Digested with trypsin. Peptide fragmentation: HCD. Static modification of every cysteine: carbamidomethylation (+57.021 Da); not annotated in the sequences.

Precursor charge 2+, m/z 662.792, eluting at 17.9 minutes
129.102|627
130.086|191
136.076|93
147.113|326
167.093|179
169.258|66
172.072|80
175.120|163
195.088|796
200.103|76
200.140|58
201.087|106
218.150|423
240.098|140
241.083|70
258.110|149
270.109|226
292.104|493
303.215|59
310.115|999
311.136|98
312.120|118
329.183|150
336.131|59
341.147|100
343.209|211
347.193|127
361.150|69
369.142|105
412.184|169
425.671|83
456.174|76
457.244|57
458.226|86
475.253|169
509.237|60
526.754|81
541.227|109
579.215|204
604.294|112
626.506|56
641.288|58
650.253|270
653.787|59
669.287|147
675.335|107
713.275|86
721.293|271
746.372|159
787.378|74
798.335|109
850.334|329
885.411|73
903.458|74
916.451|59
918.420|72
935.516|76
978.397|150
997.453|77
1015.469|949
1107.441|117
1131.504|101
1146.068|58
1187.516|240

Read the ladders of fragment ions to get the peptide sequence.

Neutral mass 1323.569 Da (precursor m/z 662.792, 2+).

y-ion ladder, read starting at the C-terminus, from H2O plus a proton (19.018):
y1 147.113: +128.095 = K
y2 218.150: +71.037 = A
y3 347.193: +129.043 = E
y4 475.253: +128.060 = Q
y5 604.294: +129.041 = maybe E
y6 675.335: +71.041 = A
y7 746.372: +71.037 = A
y9 918.420: +172.048 = perhaps D + G (order unknown)
y10 1015.469: +97.049 = P
y12 1187.516: +172.047 = perhaps D + G (order unknown)
Beyond the last y ion, up to the whole peptide (MH+): 137.06 = H

For the b series, read from the N-terminus and start from a proton (1.007):
b2 195.088: +194.081 = perhaps G + H (order unknown)
b3 310.115: +115.027 = D
b ion 579.215: +269.100 = a stretch that the mass alone does not identify
b ion 650.253: +71.038 = A
b ion 721.293: +71.040 = A
b ion 850.334: +129.041 = maybe E
b ion 978.397: +128.063 = Q
b ion 1107.441: +129.044 = E
Between the last b ion and the whole peptide (MH+ - H2O): 199.13 = perhaps A + K (order unknown)

The complement of y 1187.516 lies 57.02 from b 195.088: G

Sequence with mass gaps: HGDP[gap 172.048]AA[gap 129.041]QEAK.

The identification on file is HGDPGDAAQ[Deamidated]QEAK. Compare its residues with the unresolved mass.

172.048 = GD (calculated 172.048)
129.041 = Q[Deamidated] (calculated 129.043)
The peptide's calculated mass is 1323.569 Da.

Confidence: 0.99
Labelled peaks: 147.113 = y1, 218.150 = y2, 347.193 = y3, 475.253 = y4, 604.294 = y5, 675.335 = y6, 746.372 = y7, 918.420 = y9, 1015.469 = y10, 1187.516 = y12, 195.088 = b2, 310.115 = b3, 579.215 = b6, 650.253 = b7, 721.293 = b8, 361.150 = b8 2+, 850.334 = b9, 425.671 = b9 2+, 978.397 = b10, 1107.441 = b11, 129.102 = y1-H2O, 130.086 = y1-NH3, 200.140 = y2-H2O, 329.183 = y3-H2O, 457.244 = y4-H2O, 458.226 = y4-NH3, 997.453 = y10-H2O, 292.104 = b3-H2O, 167.093 = a2, 653.787 = prec-H2O 2+, 201.087 = int AQ[Deamidated], 258.110 = int Q[Deamidated]Q, 270.109 = int GDP, 341.147 = int PGDA, 412.184 = int PGDAA, 541.227 = int PGDAAQ[Deamidated]